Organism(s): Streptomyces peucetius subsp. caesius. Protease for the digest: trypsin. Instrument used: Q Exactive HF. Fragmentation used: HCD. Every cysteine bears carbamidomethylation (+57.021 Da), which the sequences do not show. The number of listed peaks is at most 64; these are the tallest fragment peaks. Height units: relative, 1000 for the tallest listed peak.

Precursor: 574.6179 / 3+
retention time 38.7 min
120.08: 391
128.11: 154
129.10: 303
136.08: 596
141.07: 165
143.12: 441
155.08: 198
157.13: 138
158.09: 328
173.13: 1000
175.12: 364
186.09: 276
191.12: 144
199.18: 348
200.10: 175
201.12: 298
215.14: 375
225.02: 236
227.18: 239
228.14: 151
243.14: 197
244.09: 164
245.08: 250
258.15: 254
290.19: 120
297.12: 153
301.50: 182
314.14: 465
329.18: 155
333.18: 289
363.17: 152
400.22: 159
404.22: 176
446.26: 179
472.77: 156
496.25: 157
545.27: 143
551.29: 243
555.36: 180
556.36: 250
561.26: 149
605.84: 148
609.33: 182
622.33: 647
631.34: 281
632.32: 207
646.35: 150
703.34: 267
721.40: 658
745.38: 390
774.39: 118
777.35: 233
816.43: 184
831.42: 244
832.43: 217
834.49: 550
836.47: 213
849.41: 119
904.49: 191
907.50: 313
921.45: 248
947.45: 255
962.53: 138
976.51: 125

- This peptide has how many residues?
  It has 16 residues.

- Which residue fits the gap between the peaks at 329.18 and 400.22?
  The observed gap, 71.04, agrees with the residue mass of alanine (A), 71.04.

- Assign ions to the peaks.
  129.10 is y1-H2O, 136.08 is imm Y, 173.13 is a2, 201.12 is b2, 258.15 is y2-H2O, 329.18 is b3, 333.18 is y3, 363.17 is int(QAY), 400.22 is b4, 446.26 is y4, 545.27 is b5-H2O, 631.34 is y6, 745.38 is y7, 816.43 is y8

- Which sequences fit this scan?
  TVQAYVDEANANLGEK, confident, 99%

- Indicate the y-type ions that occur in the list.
  y3, y4, y6, y7 and y8.

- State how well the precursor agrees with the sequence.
  The calculated m/z is 574.6162, so the error is +2.9 ppm.

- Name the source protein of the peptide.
  Elongation factor Ts (tsf, A0ABY6ICE8), residues 123 to 138.